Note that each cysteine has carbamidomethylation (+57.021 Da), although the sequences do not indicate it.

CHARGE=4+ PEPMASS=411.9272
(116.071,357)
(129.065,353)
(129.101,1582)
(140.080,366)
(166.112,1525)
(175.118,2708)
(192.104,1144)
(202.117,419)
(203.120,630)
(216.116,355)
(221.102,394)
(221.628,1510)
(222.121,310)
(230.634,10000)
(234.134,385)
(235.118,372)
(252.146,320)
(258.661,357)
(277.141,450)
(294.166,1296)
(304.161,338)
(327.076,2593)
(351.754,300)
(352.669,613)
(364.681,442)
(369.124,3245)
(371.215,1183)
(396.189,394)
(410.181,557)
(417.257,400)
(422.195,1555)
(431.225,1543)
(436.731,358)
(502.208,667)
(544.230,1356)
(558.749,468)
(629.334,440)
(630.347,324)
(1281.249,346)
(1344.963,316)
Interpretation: HRHLS(ph)DDEDERR
Match confidence: 99%
PTMs: phosphorylation on S5
Theoretical neutral mass: 1643.6802 Da
Neutral mass: 1643.680 Da
Peak labels:
- 166.112: y2++
- 175.118: y1+
- 216.116: b3++
- 221.628: y3-H2O++
- 222.121: y3-NH3++
- 230.634: y3++
- 277.141: b2-NH3+
- 294.166: b2+
- 352.669: y5++
- 364.681: b6-H3PO4++
- 410.181: y6++
- 422.195: b7-H3PO4++
- 431.225: b3+
- 502.208: y8-H3PO4++
- 544.230: b9-H3PO4++
- 558.749: y9-H3PO4++

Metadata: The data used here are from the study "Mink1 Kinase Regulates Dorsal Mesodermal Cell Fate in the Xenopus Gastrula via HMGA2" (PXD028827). The specimen is from Xenopus tropicalis. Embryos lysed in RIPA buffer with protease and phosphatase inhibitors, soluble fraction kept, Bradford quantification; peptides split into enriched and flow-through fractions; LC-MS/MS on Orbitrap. Sample details: material: whole embryo lysate, soluble fraction; genotype: mink1 crispant; treatment: Cas9 with mink1 sgRNA injection; time: stage 11.5. Spectrometer: LTQ Orbitrap Elite.